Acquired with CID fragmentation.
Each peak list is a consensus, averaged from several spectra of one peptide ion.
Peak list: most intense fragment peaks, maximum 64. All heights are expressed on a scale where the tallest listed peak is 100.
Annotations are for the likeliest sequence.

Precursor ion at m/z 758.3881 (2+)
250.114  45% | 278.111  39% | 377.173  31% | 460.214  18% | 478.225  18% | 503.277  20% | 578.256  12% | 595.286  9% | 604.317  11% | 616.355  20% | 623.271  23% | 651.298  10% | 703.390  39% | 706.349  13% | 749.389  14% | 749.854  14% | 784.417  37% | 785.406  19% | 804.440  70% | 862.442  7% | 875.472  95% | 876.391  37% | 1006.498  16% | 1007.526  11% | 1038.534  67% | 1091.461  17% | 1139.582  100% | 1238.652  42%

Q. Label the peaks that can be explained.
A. a2 (250.11); b2 (278.11); b3 (377.17); b4-H2O (460.21); b4 (478.23); y4 (503.28); y5 (616.36); b5-H2O (623.27); y6 (703.39); y7 (804.44); y8 (875.47); y9 (1038.53); y10 (1139.58); y11 (1238.65)

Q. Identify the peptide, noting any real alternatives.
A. NYVTYATSLVQEK (99%)

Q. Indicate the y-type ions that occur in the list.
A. y4, y5, y6, y7, y8, y9, y10 and y11.

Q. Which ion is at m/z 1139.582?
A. The annotation at m/z 1139.582 is y10, which stands for the last 10 residues (TYATSLVQEK), charge 1+.

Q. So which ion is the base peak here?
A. The ion at m/z 1139.582 is y10, corresponding to the last 10 residues (TYATSLVQEK), charge 1+.